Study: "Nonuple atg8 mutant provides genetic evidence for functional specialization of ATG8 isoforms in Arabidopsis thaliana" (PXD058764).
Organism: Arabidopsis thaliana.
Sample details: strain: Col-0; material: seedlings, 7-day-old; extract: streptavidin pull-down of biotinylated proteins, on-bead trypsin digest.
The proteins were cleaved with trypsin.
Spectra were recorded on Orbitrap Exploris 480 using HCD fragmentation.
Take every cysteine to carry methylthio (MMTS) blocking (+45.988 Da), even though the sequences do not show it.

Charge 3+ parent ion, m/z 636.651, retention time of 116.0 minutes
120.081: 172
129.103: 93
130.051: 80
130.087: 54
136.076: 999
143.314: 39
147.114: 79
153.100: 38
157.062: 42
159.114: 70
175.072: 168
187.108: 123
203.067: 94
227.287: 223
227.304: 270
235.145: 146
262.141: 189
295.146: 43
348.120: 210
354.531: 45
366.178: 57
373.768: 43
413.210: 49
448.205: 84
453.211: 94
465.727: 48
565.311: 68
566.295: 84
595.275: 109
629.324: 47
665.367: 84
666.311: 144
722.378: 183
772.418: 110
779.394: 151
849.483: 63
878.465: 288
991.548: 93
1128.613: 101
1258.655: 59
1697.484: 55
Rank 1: DSYVSVEHLVLAFADDK, 0.99
Mods: none
Formula: C86H130N20O29
Backbone bonds with an ion: 12 of 16
Order not fixed by the main ion series: D1-S2, Y3-V4, S5-V6, A14-D15
Annotated peaks:
Imm-Y 136.076
y8 878.465
b3-H2O 348.120
y2 262.141
y13++ 722.378
Imm-F 120.081
a2 175.072
y7 779.394
y6 666.311
internal VS 187.108
y5 595.275
y10 1128.613
internal SVEH 453.211
b2 203.067
y1-H2O 129.103
y9 991.548
y4 448.205
y1 147.114
internal VS-CO 159.114
internal VEH 366.178
y1-NH3 130.087
y11++ 629.324